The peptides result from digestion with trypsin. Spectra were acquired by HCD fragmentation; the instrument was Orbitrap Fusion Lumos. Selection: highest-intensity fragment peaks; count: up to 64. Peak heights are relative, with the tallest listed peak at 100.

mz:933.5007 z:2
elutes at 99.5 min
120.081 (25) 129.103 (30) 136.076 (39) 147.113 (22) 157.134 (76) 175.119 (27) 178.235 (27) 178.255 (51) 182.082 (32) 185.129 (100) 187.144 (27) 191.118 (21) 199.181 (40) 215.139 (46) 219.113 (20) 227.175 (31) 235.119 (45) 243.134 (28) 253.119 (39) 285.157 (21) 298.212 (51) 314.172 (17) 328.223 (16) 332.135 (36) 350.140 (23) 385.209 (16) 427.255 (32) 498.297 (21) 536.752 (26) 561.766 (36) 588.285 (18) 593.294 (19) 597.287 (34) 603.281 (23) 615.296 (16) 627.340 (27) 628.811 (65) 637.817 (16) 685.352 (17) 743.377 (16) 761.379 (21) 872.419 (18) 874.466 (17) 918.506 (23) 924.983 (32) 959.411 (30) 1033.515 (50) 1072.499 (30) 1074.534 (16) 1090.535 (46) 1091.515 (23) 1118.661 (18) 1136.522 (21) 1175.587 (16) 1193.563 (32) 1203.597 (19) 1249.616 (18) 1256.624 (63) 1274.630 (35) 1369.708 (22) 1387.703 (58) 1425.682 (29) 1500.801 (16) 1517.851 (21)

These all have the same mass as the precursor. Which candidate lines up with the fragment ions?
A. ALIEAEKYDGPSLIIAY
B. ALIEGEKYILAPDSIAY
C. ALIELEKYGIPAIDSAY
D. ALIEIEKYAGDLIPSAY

Pick A, ALIEAEKYDGPSLIIAY.

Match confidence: confident
Fragment assignments: Y immonium = 136.076 | a2+ = 157.134 | y1+ = 182.082 | b2+ = 185.129 | LI-CO internal = 199.181 | IE-CO internal = 215.139 | LI internal = 227.175 | IE internal = 243.134 | y2+ = 253.119 | b3+ = 298.212 | IEA internal = 314.172 | b4+ = 427.255 | b5+ = 498.297 | b6+ = 627.340 | b12-H2O++ = 628.811 | b12++ = 637.817 | b13-H2O++ = 685.352 | b8+ = 918.506 | precursor-NH3++ = 924.983 | b9+ = 1033.515 | b10+ = 1090.535 | b12-H2O+ = 1256.624 | b12+ = 1274.630 | b13-H2O+ = 1369.708 | b13+ = 1387.703 | b14+ = 1500.801